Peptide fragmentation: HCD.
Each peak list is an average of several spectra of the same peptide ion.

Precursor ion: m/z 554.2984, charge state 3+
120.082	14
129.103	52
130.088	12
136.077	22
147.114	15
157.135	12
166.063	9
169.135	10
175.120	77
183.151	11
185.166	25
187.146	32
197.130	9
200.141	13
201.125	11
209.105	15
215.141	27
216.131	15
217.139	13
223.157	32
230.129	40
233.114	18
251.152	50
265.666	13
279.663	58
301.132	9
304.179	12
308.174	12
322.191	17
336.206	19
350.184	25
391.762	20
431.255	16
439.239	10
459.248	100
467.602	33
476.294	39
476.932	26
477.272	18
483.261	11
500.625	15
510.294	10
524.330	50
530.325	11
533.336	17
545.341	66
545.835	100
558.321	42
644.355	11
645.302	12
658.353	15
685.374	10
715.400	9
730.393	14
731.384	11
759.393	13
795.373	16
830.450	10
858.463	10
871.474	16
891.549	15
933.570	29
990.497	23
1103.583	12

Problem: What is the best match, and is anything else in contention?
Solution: HLAHVLSEKYHLVD
ID confidence: secure, 99%

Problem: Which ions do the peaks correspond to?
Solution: {"y2": 233.114, "y4": 483.261, "y8": 990.497, "y9": 1103.583, "b2": 251.152, "b3": 322.191, "b4": 459.248, "b4++": 230.129, "b5": 558.321, "b5++": 279.663, "b6++": 336.206, "b11++": 658.353, "b3-H2O": 304.179, "a2": 223.157, "a4": 431.255, "a5": 530.325, "int AHV": 308.174, "Imm-Y": 136.077}

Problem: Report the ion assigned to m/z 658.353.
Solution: m/z 658.353 corresponds to b11++, i.e. the first 11 residues (HLAHVLSEKYH), charge 2+.

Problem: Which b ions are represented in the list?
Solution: b2, b3, b4, b5, b6 and b11.

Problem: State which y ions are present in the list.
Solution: y2, y4, y8 and y9.

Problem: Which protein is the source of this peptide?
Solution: Protein YciN (yciN, P0AB61), residues 70 to 83.